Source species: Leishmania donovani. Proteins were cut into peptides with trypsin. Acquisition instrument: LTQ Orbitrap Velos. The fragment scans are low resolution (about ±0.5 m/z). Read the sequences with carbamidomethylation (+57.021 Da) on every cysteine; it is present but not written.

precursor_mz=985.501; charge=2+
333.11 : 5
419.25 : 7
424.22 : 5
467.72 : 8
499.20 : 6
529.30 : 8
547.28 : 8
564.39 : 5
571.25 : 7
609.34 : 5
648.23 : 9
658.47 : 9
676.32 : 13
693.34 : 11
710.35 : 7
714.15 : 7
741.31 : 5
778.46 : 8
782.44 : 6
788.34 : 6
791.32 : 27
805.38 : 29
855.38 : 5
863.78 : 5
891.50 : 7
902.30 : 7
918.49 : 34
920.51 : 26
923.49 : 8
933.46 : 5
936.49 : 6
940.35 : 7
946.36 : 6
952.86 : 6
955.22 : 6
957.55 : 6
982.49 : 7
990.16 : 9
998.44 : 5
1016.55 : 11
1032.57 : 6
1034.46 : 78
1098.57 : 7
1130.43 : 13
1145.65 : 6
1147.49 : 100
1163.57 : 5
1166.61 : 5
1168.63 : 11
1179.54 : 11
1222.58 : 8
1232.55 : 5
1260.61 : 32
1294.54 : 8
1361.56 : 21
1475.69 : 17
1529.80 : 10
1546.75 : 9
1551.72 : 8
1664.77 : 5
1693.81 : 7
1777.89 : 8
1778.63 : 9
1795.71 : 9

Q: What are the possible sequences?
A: YLFANTLLNEDEQMIR - 0.99

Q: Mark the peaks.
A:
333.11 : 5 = unassigned
419.25 : 7 = y3
424.22 : 5 = b3
467.72 : 8 = unassigned
499.20 : 6 = unassigned
529.30 : 8 = y4-H2O
547.28 : 8 = y4
564.39 : 5 = unassigned
571.25 : 7 = unassigned
609.34 : 5 = b5
648.23 : 9 = unassigned
658.47 : 9 = unassigned
676.32 : 13 = y5
693.34 : 11 = b6-NH3
710.35 : 7 = b6
714.15 : 7 = unassigned
741.31 : 5 = unassigned
778.46 : 8 = unassigned
782.44 : 6 = unassigned
788.34 : 6 = unassigned
791.32 : 27 = y6
805.38 : 29 = b7-H2O
855.38 : 5 = unassigned
863.78 : 5 = unassigned
891.50 : 7 = unassigned
902.30 : 7 = y7-H2O
918.49 : 34 = b8-H2O
920.51 : 26 = y7
923.49 : 8 = unassigned
933.46 : 5 = unassigned
936.49 : 6 = b8
940.35 : 7 = unassigned
946.36 : 6 = unassigned
952.86 : 6 = unassigned
955.22 : 6 = unassigned
957.55 : 6 = unassigned
982.49 : 7 = unassigned
990.16 : 9 = unassigned
998.44 : 5 = unassigned
1016.55 : 11 = unassigned
1032.57 : 6 = b9-H2O
1034.46 : 78 = y8
1098.57 : 7 = unassigned
1130.43 : 13 = y9-NH3
1145.65 : 6 = unassigned
1147.49 : 100 = y9
1163.57 : 5 = unassigned
1166.61 : 5 = unassigned
1168.63 : 11 = unassigned
1179.54 : 11 = b10
1222.58 : 8 = unassigned
1232.55 : 5 = unassigned
1260.61 : 32 = y10
1294.54 : 8 = b11
1361.56 : 21 = y11
1475.69 : 17 = y12
1529.80 : 10 = y13-NH3
1546.75 : 9 = y13
1551.72 : 8 = b13
1664.77 : 5 = b14-H2O
1693.81 : 7 = y14
1777.89 : 8 = b15-H2O
1778.63 : 9 = unassigned
1795.71 : 9 = b15

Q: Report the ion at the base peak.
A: The ion observed at m/z 1147.49 is y9. It represents the last 9 residues (LNEDEQMIR), charge 1+.

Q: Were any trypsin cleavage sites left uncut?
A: None present.

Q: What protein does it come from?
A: ATP synthase F1 subunit gamma protein, putative (CGC20_21900, A0A3S7WWT4), residues 198 to 213.

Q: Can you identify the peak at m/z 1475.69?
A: Peak at m/z 1475.69, assigned y12: the last 12 residues (NTLLNEDEQMIR), charge 1+.